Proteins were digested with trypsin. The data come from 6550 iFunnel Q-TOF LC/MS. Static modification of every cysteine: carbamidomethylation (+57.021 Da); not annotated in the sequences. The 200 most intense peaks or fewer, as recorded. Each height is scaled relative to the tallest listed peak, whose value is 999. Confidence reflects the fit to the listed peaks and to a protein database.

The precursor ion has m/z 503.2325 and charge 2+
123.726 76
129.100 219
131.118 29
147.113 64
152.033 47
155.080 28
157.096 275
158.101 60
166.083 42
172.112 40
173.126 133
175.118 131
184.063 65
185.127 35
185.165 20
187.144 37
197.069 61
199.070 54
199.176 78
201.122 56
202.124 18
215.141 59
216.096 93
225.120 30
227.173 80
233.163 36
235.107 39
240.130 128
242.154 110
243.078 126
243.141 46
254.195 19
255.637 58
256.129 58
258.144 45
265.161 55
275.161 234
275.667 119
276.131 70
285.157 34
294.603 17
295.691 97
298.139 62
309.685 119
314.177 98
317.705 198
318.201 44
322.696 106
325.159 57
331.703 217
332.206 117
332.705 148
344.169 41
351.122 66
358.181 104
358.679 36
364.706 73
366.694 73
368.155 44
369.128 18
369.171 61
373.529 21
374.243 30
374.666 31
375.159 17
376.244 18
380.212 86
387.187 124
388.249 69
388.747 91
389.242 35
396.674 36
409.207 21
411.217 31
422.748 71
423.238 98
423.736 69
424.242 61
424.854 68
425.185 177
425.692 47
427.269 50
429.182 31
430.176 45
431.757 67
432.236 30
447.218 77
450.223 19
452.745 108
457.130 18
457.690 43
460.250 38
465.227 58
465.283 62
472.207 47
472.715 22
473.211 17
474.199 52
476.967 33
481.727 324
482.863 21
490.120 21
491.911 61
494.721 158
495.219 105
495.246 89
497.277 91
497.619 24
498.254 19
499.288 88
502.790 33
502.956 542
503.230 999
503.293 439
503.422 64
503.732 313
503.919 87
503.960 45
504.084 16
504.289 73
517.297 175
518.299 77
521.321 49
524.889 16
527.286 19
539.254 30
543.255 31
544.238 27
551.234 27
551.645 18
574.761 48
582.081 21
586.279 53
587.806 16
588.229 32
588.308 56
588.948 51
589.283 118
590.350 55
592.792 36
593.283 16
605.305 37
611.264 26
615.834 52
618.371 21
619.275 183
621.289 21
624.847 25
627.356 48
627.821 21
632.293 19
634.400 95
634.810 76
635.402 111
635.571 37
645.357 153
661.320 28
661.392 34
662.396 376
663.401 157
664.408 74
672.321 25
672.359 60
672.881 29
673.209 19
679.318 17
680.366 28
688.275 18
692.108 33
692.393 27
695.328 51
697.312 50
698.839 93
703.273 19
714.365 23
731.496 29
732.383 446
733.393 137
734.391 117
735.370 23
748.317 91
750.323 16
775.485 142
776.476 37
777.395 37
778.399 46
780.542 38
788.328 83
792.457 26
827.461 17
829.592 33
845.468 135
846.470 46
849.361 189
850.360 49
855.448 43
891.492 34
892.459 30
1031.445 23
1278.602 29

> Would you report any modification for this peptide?
Yes, namely carbamylation on the N-terminus.

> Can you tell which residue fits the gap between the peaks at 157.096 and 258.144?
gap=101.048; residue=threonine (T); residue mass=101.048

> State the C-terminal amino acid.
R (arginine).

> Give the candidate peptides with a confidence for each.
{"(+43.01)-ITEFCHR": "85%"}

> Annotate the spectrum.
[(503.230, "precursor++"), (503.732, "precursor++ iso1"), (157.096, "b1"), (129.100, "a1"), (849.361, "y6"), (619.275, "y4"), (425.185, "y6++"), (494.721, "precursor-NH3++"), (175.118, "y1"), (240.130, "b2-H2O"), (387.187, "b3"), (495.219, "precursor-NH3++ iso1"), (748.317, "y5"), (369.171, "b3-H2O"), (158.101, "b1 iso1"), (850.360, "y6 iso1"), (472.207, "y3"), (258.144, "b2"), (374.666, "y5++"), (473.211, "y3 iso1")]